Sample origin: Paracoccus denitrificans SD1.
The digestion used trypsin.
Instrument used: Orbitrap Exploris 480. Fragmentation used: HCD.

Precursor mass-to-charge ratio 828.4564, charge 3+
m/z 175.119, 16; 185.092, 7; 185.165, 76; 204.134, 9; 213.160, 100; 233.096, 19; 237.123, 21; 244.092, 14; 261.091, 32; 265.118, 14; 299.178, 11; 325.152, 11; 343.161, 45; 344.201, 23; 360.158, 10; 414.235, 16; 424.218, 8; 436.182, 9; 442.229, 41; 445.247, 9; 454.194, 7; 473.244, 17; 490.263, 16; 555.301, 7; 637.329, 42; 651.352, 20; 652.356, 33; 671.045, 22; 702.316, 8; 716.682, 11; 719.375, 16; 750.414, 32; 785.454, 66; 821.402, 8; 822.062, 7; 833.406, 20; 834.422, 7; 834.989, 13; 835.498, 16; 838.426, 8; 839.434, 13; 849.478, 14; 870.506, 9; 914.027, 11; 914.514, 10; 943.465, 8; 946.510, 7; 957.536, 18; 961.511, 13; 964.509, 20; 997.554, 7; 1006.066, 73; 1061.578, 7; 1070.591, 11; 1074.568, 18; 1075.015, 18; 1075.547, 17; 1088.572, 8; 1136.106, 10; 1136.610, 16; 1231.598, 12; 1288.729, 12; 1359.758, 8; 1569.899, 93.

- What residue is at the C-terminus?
  Lysine (K)

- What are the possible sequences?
  IVMEPSSAVPLATILKNPEAFAGK
Probability correct: 0.99

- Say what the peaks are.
  185.092,internal-PS
185.165,a2
204.134,y2
213.160,b2
233.096,internal-ME-CO
261.091,internal-ME
343.161,internal-PSSA
344.201,b3
360.158,internal-VME
442.229,internal-PSSAV
445.247,a4
473.244,b4
719.375,y7
785.454,y15²⁺
834.989,y16²⁺
835.498,y16²⁺ isotope
870.506,y17²⁺
914.027,y18²⁺
957.536,y19²⁺
961.511,y9
997.554,y20-NH3²⁺
1006.066,y20²⁺
1061.578,y21-H2O²⁺
1070.591,y21²⁺
1136.106,y22²⁺
1136.610,y22²⁺ isotope
1288.729,y12
1359.758,y13
1569.899,y15

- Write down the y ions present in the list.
  y2, y7, y9, y12, y13, y15, y16, y17, y18, y19, y20, y21 and y22.

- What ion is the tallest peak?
  The ion b2 gives the peak at m/z 213.160; it corresponds to the first 2 residues (IV), charge 1+.

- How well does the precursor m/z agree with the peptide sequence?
  Using the theoretical m/z of 828.4575, one obtains an error of -1.3 ppm.

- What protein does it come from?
  beta-hydroxyaspartate dehydratase (bhcB, A1B8Z2), residues 273 to 296.